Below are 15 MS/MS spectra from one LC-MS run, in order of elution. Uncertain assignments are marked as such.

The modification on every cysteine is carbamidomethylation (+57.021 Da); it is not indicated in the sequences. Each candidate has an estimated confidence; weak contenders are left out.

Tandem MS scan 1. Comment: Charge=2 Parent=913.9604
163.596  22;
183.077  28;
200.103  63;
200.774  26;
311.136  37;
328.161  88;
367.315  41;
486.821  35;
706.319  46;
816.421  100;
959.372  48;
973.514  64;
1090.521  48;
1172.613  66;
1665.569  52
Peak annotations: 973.514 (y9+); 1172.613 (y11+); 200.103 (b2+); 328.161 (b3+); 183.077 (b2-NH3+); 311.136 (b3-NH3+)
Interpretation: AQQAQQAQAQAQTQAQK 0.90
Formula: C73H123N27O28
Explained intensity: 45%
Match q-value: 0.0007

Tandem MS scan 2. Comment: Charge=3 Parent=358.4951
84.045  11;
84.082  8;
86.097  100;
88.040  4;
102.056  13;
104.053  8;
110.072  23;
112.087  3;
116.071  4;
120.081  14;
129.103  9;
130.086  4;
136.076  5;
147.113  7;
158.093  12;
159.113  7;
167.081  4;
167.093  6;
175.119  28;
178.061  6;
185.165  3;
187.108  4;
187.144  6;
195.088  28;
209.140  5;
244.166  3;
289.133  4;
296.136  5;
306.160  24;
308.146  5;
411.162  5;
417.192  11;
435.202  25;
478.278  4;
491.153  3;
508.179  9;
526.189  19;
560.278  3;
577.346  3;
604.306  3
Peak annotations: 175.119 (y1+); 306.160 (y2+); 435.202 (y3+); 195.088 (b2+); 296.136 (b3+); 411.162 (b4+); 526.189 (b5+); 158.093 (y1-NH3+); 289.133 (y2-NH3+); 417.192 (y3-H2O+); 508.179 (b5-H2O+); 167.093 (a2+); 84.045 (immonium E-H2O); 86.097 (immonium L/I); 88.040 (immonium D); 102.056 (immonium E); 104.053 (immonium M); 110.072 (immonium H); 112.087 (immonium R-NH3)
Interpretation: GHTDDIEMR 0.99
Formula: C42H68N14O17S
Explained intensity: 76%
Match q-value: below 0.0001

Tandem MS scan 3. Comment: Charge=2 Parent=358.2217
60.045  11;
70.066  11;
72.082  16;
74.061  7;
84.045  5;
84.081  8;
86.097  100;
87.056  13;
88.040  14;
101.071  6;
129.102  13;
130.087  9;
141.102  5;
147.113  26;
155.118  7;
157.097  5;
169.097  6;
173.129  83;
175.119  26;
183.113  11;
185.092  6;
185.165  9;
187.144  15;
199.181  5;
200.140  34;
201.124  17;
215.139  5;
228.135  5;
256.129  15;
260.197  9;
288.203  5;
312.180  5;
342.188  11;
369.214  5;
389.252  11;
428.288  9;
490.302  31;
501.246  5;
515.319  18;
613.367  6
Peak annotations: 147.113 (y1+); 260.197 (y2+); 515.319 (y5+); 201.124 (b2+); 369.214 (b4+); 129.102 (y1-H2O+); 130.087 (y1-NH3+); 183.113 (b2-H2O+); 60.045 (a1+); 173.129 (a2+); 141.102 (internal-PA-CO); 169.097 (internal-PA); 256.129 (internal-PAS); 70.066 (immonium P); 84.081 (immonium K-NH3); 86.097 (immonium L/I)
Interpretation: SLPASLK 0.40 or SIPASIK 0.40

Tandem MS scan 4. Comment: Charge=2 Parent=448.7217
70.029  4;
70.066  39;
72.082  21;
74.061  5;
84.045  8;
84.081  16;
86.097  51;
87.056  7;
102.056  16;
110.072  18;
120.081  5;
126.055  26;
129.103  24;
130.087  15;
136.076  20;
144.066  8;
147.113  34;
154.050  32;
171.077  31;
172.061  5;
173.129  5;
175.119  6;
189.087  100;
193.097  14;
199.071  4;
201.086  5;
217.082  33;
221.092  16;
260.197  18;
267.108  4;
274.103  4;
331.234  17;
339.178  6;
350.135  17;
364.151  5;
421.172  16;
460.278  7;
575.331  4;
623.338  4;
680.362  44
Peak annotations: 147.113 (y1+); 260.197 (y2+); 331.234 (y3+); 460.278 (y4+); 623.338 (y5+); 680.362 (y6+); 217.082 (b2+); 274.103 (b3+); 129.103 (y1-H2O+); 130.087 (y1-NH3+); 199.071 (b2-H2O+); 189.087 (a2+); 193.097 (internal-GY-CO); 201.086 (internal-EA); 221.092 (internal-GY); 350.135 (internal-EGY); 364.151 (internal-YEA); 421.172 (internal-GYEA); 84.045 (immonium E-H2O); 84.081 (immonium K-NH3); 86.097 (immonium L/I); 102.056 (immonium E); 136.076 (immonium Y)
Interpretation: SEGYEALK 0.99
Formula: C39H61N9O15
Explained intensity: 68%
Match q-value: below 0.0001

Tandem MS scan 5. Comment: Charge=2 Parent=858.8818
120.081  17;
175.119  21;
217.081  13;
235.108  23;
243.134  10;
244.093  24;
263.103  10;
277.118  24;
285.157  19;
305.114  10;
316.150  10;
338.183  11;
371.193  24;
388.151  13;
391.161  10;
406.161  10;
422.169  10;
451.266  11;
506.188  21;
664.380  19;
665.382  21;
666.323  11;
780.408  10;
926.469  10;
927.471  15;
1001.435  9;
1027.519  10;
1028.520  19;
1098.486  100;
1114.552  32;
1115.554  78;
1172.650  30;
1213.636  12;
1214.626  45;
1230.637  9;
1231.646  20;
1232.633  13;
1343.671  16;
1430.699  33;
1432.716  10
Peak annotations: 175.119 (y1+); 666.323 (y5+); 1001.435 (y8+); 1098.486 (y9+); 263.103 (b2+); 391.161 (b3+); 506.188 (b4+); 235.108 (a2+); 120.081 (immonium F)
Interpretation: DFQDLPGYDAYQER 0.99
Formula: C76H105N19O27
Explained intensity: 27%
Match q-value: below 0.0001
Probable second peptide in the scan: VGQSEVSTFDNVIYR, charge 2, m/z 857.43; its peaks: 285.157 (b3+); 338.183 (y2+); 451.266 (y3+); 664.380 (y5+); 926.469 (y7+); 1027.519 (y8+); 1114.552 (y9+)

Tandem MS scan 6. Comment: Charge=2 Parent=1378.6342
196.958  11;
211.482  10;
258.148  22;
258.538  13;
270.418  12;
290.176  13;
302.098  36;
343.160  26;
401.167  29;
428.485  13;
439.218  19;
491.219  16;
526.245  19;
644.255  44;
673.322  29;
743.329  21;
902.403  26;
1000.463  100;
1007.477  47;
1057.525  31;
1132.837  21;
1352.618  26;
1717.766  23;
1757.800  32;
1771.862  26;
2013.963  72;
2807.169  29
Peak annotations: 439.218 (y3+); 526.245 (y4+); 673.322 (y5+); 1000.463 (y8+); 902.403 (y15++); 2013.963 (y17+); 1007.477 (y17++); 302.098 (b3+); 401.167 (b4+); 644.255 (b6+); 743.329 (b7+); 258.148 (y2-H2O+); 343.160 (internal-DVQ)
Interpretation: ADDVQDVPLSHEVTSYPTEFSYEK 0.90
Formula: C122H178N28O45
Explained intensity: 64%
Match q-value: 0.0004

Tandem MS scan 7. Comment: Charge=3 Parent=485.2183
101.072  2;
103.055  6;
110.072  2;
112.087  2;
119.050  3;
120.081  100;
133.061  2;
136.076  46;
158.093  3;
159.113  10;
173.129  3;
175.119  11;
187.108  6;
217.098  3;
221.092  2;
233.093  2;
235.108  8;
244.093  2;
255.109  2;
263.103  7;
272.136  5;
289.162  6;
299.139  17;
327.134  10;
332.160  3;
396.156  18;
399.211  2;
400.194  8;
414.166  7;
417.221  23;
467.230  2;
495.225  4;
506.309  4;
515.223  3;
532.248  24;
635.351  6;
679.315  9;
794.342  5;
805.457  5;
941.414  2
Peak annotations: 175.119 (y1+); 289.162 (y2+); 417.221 (y3+); 532.248 (y4+); 679.315 (y5+); 794.342 (y6+); 941.414 (y7+); 327.134 (b2+); 414.166 (b3+); 158.093 (y1-NH3+); 272.136 (y2-NH3+); 399.211 (y3-H2O+); 400.194 (y3-NH3+); 515.223 (y4-NH3+); 396.156 (b3-H2O+); 495.225 (b4-H2O+); 299.139 (a2+); 159.113 (internal-SV-CO); 187.108 (internal-SV); 235.108 (internal-FD-CO); 244.093 (internal-DQ); 263.103 (internal-FD); 101.072 (immonium Q); 112.087 (immonium R-NH3); 120.081 (immonium F); 136.076 (immonium Y)
Interpretation: YYSVFDFDQNR 0.99
Formula: C67H88N16O21
Explained intensity: 89%
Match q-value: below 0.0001

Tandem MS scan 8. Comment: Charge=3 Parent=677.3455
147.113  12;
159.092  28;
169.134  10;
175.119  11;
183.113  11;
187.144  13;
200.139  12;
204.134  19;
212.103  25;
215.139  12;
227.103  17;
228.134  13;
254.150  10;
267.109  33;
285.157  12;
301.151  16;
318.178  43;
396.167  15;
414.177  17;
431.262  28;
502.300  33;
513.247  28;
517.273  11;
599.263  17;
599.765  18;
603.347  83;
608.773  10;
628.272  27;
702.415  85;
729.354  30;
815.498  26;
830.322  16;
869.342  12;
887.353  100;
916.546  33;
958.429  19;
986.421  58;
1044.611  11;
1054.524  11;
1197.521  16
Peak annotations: 147.113 (y1+); 204.134 (y2+); 318.178 (y3+); 431.262 (y4+); 502.300 (y5+); 603.347 (y6+); 702.415 (y7+); 815.498 (y8+); 916.546 (y9+); 1044.611 (y10+); 267.109 (b2+); 414.177 (b3+); 513.247 (b4+); 628.272 (b5+); 887.353 (b8+); 986.421 (b9+); 301.151 (y3-NH3+); 396.167 (b3-H2O+); 869.342 (b8-H2O+); 1197.521 (b11-H2O+); 599.263 (b11-H2O++); 958.429 (a9+); 187.144 (internal-TL-CO); 200.139 (internal-VQ-CO); 215.139 (internal-TL); 228.134 (internal-VQ); 285.157 (internal-GVQ); 599.765 (b11-H2O++ M+1)
Interpretation: HEFVDSDGVQTLVTALNGK 0.99
Formula: C88H140N24O31
Explained intensity: 81%
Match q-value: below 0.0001

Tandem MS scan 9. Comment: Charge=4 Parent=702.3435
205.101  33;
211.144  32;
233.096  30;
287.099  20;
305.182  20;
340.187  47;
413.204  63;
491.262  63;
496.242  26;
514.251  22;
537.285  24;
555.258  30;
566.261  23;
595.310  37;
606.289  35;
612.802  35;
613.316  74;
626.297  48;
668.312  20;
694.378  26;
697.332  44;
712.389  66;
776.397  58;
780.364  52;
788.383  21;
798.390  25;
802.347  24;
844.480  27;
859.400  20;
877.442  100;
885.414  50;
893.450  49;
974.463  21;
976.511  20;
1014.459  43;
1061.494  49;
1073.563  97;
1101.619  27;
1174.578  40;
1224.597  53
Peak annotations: 305.182 (y3+); 491.262 (y4+); 606.289 (y5+); 776.397 (y7+); 877.442 (y8+); 976.511 (y9+); 1073.563 (y10+); 537.285 (y10++); 287.099 (b3+); 802.347 (b14-NH3++)
Interpretation: NGDWQSIHTLSEHDLPVTGLDWGTK 0.90
Formula: C124H184N34O41
Explained intensity: 29%
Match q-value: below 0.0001
Probable second peptide in the scan: AVPSLDTVVPLESTAAYNMK, charge 3, m/z 702.70; its peaks: 555.258 (y4+); 626.297 (y5+); 697.332 (y6+); 885.414 (y8+); 1014.459 (y9+); 1224.597 (y11+)

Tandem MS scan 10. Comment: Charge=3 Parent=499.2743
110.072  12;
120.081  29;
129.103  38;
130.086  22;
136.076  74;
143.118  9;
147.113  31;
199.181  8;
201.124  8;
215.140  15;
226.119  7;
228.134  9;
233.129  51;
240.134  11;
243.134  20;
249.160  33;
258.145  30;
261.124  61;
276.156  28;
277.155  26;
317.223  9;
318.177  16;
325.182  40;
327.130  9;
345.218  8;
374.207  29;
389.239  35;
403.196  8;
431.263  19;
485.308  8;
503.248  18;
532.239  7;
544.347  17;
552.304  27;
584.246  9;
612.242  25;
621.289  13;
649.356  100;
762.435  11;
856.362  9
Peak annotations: 147.113 (y1+); 276.156 (y2+); 389.239 (y3+); 552.304 (y4+); 649.356 (y5+); 325.182 (y5++); 762.435 (y6+); 277.155 (b2+); 621.289 (b6+); 129.103 (y1-H2O+); 130.086 (y1-NH3+); 258.145 (y2-H2O+); 249.160 (a2+); 215.140 (internal-LE-CO); 233.129 (internal-PY-CO); 243.134 (internal-LE); 261.124 (internal-PY); 374.207 (internal-LPY); 503.248 (internal-PYLE); 136.076 (immonium Y)
Interpretation: YLEASGLLPYLEK 0.99
Formula: C71H110N14O21
Explained intensity: 75%
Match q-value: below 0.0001

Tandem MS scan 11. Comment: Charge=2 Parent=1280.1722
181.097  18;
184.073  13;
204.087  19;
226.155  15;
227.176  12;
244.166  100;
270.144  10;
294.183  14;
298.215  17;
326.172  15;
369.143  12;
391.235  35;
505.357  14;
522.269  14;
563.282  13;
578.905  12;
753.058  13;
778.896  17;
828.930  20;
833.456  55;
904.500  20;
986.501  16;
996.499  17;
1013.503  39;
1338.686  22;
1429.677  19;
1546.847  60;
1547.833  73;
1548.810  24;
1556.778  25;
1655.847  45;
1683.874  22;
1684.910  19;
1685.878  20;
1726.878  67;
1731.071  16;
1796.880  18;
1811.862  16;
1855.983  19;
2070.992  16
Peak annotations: 244.166 (y2+); 391.235 (y3+); 522.269 (y4+); 833.456 (y7+); 904.500 (y8+); 1546.847 (y14+); 1683.874 (y15+); 1855.983 (y17+); 227.176 (b2+); 298.215 (b3+); 1013.503 (b10+); 1338.686 (b13+); 1556.778 (b15+); 778.896 (b15++); 1655.847 (b16+); 1726.878 (b17+); 226.155 (y2-H2O+); 270.144 (internal-APT); 326.172 (internal-PLD)
Interpretation: ILAYGDAATHPLDFAVAPTLMFPK 0.99
Formula: C121H183N27O32S
Explained intensity: 60%
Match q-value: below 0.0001

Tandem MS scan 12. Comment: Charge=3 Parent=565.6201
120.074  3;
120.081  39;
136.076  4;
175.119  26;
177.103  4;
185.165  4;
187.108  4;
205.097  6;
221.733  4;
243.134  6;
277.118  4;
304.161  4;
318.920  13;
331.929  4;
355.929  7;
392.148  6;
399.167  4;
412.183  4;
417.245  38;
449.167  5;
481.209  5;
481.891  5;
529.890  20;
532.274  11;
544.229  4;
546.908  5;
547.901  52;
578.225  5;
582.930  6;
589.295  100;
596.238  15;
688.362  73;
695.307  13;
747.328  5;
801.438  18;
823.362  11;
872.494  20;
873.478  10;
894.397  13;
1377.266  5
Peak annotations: 175.119 (y1+); 304.161 (y2+); 417.245 (y3+); 532.274 (y4+); 589.295 (y5+); 688.362 (y6+); 801.438 (y7+); 872.494 (y8+); 205.097 (b2+); 481.209 (b4+); 596.238 (b5+); 695.307 (b6+); 823.362 (b7+); 894.397 (b8+); 578.225 (b5-H2O+); 177.103 (a2+); 243.134 (internal-LE); 277.118 (internal-FE); 392.148 (internal-FED); 449.167 (internal-GFED); 120.081 (immonium F)
Interpretation: FGFEDVQALVGDLER 0.99
Formula: C76H115N19O25
Explained intensity: 72%
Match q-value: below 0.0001

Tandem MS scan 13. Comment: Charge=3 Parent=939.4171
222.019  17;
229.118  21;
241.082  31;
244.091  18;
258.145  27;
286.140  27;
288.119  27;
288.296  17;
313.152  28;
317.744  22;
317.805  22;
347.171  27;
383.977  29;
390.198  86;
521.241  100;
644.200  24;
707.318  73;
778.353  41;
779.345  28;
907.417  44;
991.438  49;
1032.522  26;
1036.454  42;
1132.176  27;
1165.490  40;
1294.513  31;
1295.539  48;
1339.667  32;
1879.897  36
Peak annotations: 390.198 (y3+); 521.241 (y4+); 707.318 (y5+); 778.353 (y6+); 1036.454 (y8+); 1165.490 (y9+); 1294.513 (y10+); 229.118 (b2+); 991.438 (b9+); 258.145 (y2-H2O+); 244.091 (internal-NE); 286.140 (internal-LGD); 288.119 (internal-SEA); 347.171 (internal-AFQ)
Interpretation: LDESEAFQAFLGDVEEEEAWMNEK 0.90
Formula: C123H178N28O46S
Explained intensity: 59%
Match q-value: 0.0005

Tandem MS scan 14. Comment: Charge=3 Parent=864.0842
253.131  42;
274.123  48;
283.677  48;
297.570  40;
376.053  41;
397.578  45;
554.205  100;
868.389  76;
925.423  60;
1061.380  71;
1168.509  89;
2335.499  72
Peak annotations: 554.205 (y4+); 1168.509 (y10+); 274.123 (b2+); 868.389 (b8+)
Interpretation: ICIASHGELQVTLSADDLLSCCK 0.60

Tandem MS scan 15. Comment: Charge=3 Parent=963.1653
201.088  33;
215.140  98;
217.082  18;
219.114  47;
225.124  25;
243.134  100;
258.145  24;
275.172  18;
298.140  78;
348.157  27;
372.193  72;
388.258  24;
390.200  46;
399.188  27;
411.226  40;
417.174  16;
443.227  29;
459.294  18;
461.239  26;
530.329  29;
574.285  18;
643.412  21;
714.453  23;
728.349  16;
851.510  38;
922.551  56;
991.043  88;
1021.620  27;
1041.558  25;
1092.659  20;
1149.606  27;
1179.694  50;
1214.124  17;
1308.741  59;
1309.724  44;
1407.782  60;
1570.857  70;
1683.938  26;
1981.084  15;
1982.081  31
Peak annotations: 275.172 (y2+); 388.258 (y3+); 459.294 (y4+); 530.329 (y5+); 643.412 (y6+); 714.453 (y7+); 851.510 (y8+); 922.551 (y9+); 1021.620 (y10+); 1092.659 (y11+); 1179.694 (y12+); 1308.741 (y13+); 1407.782 (y14+); 1570.857 (y15+); 1683.938 (y16+); 1981.084 (y19+); 991.043 (y19++); 1041.558 (y20++); 1149.606 (y22++); 1214.124 (y23++); 243.134 (b2+); 390.200 (b3+); 461.239 (b4+); 258.145 (y2-NH3+); 225.124 (b2-H2O+); 372.193 (b3-H2O+); 443.227 (b4-H2O+); 215.140 (a2+); 201.088 (internal-AE); 217.082 (internal-ES); 219.114 (internal-FA); 298.140 (internal-PAE); 348.157 (internal-FAE); 399.188 (internal-ETPA); 411.226 (internal-PAEI); 574.285 (internal-PAEIY); 1982.081 (y19+ M+1)
Interpretation: ELFAESETPAEIYVESAVAHALAALQK 0.99
Formula: C130H203N31O43
Explained intensity: 95%
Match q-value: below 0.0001

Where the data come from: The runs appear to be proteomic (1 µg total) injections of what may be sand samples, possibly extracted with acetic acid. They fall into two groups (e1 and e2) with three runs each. Proteins were cut into peptides with trypsin. The technique used to fragment the peptides was HCD.